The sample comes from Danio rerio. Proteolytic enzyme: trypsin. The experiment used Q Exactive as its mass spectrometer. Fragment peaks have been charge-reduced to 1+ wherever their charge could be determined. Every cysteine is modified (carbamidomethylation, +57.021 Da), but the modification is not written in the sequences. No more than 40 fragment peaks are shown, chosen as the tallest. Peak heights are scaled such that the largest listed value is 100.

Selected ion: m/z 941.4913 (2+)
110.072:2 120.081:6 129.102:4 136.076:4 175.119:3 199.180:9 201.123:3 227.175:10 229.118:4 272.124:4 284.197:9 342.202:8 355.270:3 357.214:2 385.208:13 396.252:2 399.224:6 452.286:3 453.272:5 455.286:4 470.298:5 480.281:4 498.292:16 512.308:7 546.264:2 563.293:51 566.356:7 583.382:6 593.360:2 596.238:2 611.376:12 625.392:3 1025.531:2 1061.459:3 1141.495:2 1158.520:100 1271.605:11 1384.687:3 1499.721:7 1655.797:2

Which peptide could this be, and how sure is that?
  ILGVDLLPGYYDPFSGR (prob. 99%)

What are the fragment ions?
immonium F (120.081); immonium Y (136.076); y1 (175.119); a2 (199.180); internal-DL-CO (201.123); b2 (227.175); internal-DL (229.118); internal-GVD (272.124); b3 (284.197); internal-DLL (342.202); internal-LGVD (385.208); a5 (470.298); b5-H2O (480.281); b5 (498.292); y5-NH3 (546.264); y5 (563.293); a6 (583.382); b6-H2O (593.360); internal-PGYYD (596.238); b6 (611.376); y9 (1061.459); y10-NH3 (1141.495); y10 (1158.520); y11 (1271.605); y12 (1384.687); y13 (1499.721); y15 (1655.797)

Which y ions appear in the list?
y1, y5, y9, y10, y11, y12, y13 and y15.

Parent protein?
Inactive glycosyltransferase 25 family member 3 isoform X1 (cercam, A0ACD6B5F8), residues 368 to 384.

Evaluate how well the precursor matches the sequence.
The calculated value is m/z 941.4909, and the resulting error is +0.4 ppm.

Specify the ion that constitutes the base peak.
The signal at m/z 1158.520 is annotated y10: the last 10 residues (PGYYDPFSGR), charge 1+.